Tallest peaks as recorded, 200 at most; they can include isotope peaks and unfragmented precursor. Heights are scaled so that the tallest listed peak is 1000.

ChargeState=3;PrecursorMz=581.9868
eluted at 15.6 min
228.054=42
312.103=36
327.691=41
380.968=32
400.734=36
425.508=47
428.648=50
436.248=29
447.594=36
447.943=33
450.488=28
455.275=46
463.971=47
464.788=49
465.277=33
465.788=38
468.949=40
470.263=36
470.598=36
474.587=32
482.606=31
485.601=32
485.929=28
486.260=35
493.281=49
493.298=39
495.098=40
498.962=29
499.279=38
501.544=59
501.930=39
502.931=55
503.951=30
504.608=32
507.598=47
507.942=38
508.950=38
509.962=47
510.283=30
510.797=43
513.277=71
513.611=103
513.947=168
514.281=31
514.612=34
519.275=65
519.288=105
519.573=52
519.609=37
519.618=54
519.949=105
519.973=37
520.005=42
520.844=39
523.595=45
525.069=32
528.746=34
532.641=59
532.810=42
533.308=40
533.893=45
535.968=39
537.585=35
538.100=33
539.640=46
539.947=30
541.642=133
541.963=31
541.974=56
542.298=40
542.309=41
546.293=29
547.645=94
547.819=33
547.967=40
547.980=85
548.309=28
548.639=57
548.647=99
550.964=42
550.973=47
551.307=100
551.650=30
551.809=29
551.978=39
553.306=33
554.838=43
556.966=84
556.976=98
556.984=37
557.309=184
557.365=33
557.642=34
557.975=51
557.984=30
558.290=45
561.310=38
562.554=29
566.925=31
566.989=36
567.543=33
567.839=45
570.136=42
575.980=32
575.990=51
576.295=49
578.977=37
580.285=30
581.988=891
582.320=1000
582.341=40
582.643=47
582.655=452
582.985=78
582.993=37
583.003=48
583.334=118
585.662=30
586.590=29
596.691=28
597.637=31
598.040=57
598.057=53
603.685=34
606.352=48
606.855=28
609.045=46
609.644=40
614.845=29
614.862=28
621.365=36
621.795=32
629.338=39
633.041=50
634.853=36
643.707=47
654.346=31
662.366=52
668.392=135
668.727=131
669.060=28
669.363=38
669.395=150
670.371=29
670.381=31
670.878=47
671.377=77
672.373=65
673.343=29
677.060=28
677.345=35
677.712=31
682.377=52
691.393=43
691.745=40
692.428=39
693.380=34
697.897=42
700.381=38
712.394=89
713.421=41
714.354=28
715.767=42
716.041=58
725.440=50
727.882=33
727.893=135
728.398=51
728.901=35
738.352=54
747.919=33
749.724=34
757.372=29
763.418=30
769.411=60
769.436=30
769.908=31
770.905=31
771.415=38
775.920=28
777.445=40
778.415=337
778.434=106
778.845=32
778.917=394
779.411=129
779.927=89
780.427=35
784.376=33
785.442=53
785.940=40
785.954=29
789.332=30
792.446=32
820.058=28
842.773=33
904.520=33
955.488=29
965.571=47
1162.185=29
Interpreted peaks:
400.734	b8^2+
464.788	b9^2+
470.263	b5-17
575.990	precursor-18^3+
581.988	precursor^3+
582.320	precursor^3+ 13C
582.655	precursor^3+ 13C2
582.985	precursor^3+ 13C3
582.993	precursor^3+ 13C3
606.352	b11^2+
606.855	b11^2+ 13C
629.338	y11^2+
654.346	b7-18
670.381	b12^2+
670.878	b12^2+ 13C
671.377	b12^2+ 13C2
727.893	b13^2+
728.398	b13^2+ 13C
728.901	b13^2+ 13C2
769.411	b14-18^2+
769.908	b14-18^2+ 13C
778.415	b14^2+
778.917	b14^2+ 13C
785.442	y14^2+
785.940	y14^2+ 13C
Call: SSIKANAKKPWQDTLG (90%)
Chemical formula: C77H126N22O24; Mass error: +4.0 ppm; Matched intensity: 33%; Cleavages seen: 8 of 15; From protein: Mitochondrial inner membrane protein OXA1L (Oxa1l, Q8BGA9); Location: 418-433; Protein's organism: Mus musculus; Measured neutral mass: 1742.939 Da; Order not shown by the fragments: I3-A5, N6-K8, P10-W11, L15-G16

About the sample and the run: The sample was obtained from Mus musculus. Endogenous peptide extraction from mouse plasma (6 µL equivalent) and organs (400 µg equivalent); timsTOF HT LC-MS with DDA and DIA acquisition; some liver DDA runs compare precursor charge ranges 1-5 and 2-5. Enzyme: none (no digestion step). Instrument of acquisition: timsTOF HT.